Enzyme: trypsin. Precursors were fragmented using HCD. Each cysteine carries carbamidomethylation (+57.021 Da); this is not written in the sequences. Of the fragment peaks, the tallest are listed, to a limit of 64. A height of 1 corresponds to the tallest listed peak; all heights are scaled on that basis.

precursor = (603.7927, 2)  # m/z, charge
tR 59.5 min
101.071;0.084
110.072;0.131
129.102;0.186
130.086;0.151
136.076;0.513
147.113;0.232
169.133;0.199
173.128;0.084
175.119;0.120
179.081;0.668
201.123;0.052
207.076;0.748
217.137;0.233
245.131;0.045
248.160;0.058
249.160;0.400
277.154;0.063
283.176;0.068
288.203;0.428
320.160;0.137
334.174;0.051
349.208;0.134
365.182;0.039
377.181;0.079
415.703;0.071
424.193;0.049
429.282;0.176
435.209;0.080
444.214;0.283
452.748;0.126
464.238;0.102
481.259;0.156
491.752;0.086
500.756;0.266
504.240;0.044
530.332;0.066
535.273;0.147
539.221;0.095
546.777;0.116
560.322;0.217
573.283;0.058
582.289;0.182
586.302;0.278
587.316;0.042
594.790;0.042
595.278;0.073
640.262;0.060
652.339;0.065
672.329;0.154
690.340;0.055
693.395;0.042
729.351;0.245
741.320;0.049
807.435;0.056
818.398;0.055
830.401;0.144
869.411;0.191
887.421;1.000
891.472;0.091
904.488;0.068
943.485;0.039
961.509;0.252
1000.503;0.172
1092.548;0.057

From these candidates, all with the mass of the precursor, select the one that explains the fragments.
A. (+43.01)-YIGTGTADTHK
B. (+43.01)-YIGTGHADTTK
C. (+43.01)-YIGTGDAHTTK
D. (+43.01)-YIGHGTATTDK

Candidate B. Count of matched b and y ions: 13 for A, 17 for B, 15 for C and 12 for D.

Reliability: 99%
Ion assignments: y1 +K 147.113; y2 +T 248.160; y3 +T 349.208; y4 +D 464.238; y5 +A 535.273; y6 +H 672.329; y7 +G 729.351; y7++ 365.182; y8 +T 830.401; y8++ 415.703; y9 +G 887.421; y9++ 444.214; y10 +I 1000.503; y10++ 500.756; b1 +(+43.01)-Y 207.076; b2 +I 320.160; b3 +G 377.181; y1-H2O 129.102; y1-NH3 130.086; y9-H2O 869.411; y9-H2O++ 435.209; y10-H2O++ 491.752; a1 179.081; parent-H2O++ 594.790; parent-NH3++ 595.278; Imm-H 110.072; Imm-Y 136.076
Another precursor seems to contribute: IMGPNYTPGKK [z=2] - b2 245.131; y4 429.282; y5 530.332; y6 693.395; y7 807.435; y8 904.488; y9 961.509; y10 1092.548